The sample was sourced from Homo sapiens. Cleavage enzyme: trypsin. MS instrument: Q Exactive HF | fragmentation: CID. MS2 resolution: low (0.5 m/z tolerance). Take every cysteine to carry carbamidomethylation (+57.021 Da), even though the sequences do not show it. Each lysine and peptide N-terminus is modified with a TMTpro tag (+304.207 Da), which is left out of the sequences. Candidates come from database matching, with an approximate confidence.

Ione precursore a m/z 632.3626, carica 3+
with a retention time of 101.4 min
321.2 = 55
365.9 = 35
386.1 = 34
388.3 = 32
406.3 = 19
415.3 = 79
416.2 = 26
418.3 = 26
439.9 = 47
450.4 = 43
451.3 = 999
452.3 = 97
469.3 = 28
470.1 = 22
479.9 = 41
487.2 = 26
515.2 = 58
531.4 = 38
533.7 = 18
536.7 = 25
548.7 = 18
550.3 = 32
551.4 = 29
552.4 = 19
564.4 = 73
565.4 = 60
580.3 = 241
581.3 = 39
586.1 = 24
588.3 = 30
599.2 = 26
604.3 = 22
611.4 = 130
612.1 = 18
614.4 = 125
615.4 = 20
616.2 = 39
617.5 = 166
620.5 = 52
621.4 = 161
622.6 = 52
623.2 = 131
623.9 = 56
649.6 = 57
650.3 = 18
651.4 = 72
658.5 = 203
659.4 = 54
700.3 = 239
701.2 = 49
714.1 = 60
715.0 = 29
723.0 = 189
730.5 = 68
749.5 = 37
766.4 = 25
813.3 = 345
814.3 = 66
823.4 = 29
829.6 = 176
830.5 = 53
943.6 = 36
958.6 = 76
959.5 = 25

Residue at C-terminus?
Lysine (K).

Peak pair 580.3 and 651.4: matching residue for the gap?
The step is 71.1; alanine (A) has residue mass 71.0 and matches it.

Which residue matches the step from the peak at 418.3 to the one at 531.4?
The separation is 113.1, consistent with leucine or isoleucine (L/I) at residue mass 113.1.

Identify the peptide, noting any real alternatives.
LLQAVENGDAEK
Confidence: 99%
Not ruled out: nothing close

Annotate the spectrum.
418.3 -> b1, 451.3 -> y1, 452.3 -> y1 isotope, 469.3 -> y6(2+), 531.4 -> b2, 580.3 -> y2, 581.3 -> y2 isotope, 623.2 -> b9(2+), 651.4 -> y3, 658.5 -> b10(2+), 723.0 -> b11(2+), 730.5 -> b4, 766.4 -> y4, 823.4 -> y5, 829.6 -> b5, 830.5 -> b5 isotope, 958.6 -> b6, 959.5 -> b6 isotope

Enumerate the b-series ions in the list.
b1, b2, b4, b5, b6, b9, b10 and b11.